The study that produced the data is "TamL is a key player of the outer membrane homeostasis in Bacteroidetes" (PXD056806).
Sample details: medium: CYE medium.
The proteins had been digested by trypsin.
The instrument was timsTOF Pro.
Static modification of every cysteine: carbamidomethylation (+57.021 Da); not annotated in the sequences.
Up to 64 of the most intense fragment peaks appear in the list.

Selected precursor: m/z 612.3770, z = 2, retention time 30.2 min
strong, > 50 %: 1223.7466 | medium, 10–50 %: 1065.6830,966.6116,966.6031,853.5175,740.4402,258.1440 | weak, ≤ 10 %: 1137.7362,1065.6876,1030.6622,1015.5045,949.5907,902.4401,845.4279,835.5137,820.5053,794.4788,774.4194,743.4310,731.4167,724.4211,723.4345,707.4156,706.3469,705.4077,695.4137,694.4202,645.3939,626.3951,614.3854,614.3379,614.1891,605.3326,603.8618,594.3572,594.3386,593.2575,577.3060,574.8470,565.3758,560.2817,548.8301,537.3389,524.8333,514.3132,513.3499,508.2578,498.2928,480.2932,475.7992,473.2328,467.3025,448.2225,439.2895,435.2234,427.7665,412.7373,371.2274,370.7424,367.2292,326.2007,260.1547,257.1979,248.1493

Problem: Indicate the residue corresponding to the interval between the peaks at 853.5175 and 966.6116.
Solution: Between the peaks lies a gap of 113.0941, matching leucine or isoleucine (L/I), for which the residue mass is 113.0841.

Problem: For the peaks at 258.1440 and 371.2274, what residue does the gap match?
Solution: A residue mass of 113.0841, that of leucine or isoleucine (L/I), matches the observed gap of 113.0834.

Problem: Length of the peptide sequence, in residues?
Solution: The peptide is 11 residues long.

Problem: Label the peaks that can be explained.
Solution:
257.1979: y(2)-H2O
258.1440: b(3)
371.2274: b(4)
480.2932: int. LTHK
524.8333: y(9)-NH3++
603.8618: p-NH3++
626.3951: y(5)
694.4202: b(7)-NH3
740.4402: y(6)
794.4788: b(8)-H2O
835.5137: y(7)-H2O
853.5175: y(7)
949.5907: y(8)-NH3
966.6116: y(8)
1065.6830: y(9)
1223.7466: p

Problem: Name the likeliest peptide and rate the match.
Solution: SAVLLNLTHKK
Estimated confidence: 99%

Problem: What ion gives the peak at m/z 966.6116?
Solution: m/z 966.6116 is due to y(8), that is, the last 8 residues (LLNLTHKK), charge 1+.

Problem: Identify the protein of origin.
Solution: NTE family protein (SAMN05444388_10988, A0A1M5S1J3), residues 442 to 452 (other genes whose proteins hold it: 1).

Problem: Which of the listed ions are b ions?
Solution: b3 and b4.

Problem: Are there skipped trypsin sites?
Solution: The count is 1, after K10.